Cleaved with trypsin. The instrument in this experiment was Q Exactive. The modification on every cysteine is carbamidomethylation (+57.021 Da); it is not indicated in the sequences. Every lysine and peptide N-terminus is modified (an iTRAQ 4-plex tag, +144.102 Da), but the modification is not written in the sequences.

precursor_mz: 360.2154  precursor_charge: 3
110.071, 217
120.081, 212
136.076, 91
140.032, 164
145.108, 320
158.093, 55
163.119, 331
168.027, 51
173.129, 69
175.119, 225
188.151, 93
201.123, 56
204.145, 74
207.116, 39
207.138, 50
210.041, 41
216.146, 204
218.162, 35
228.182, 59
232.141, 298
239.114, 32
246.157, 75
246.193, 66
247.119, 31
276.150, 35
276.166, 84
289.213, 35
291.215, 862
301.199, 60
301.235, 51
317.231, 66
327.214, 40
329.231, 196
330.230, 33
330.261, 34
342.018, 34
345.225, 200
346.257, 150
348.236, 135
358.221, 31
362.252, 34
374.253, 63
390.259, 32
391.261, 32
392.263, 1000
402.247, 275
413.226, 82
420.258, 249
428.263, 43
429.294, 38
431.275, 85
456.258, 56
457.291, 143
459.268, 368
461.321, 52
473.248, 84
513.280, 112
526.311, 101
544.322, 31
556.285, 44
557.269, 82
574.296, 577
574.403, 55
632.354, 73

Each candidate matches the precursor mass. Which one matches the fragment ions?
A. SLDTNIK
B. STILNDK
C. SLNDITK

Select C (SLNDITK). In terms of matched b and y ions, the counts are 3 for A, 2 for B and 6 for C.

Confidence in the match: almost certain
Fragment annotation:
| m/z | ion |
|---|---|
| 291.215 | y1 |
| 392.263 | y2 |
| 232.141 | b1 |
| 345.225 | b2 |
| 459.268 | b3 |
| 574.296 | b4 |
| 374.253 | y2-18 |
| 327.214 | b2-18 |
| 556.285 | b4-18 |
| 557.269 | b4-17 |
| 204.145 | a1 |
| 317.231 | a2 |
| 431.275 | a3 |
| 145.108 | tag ion |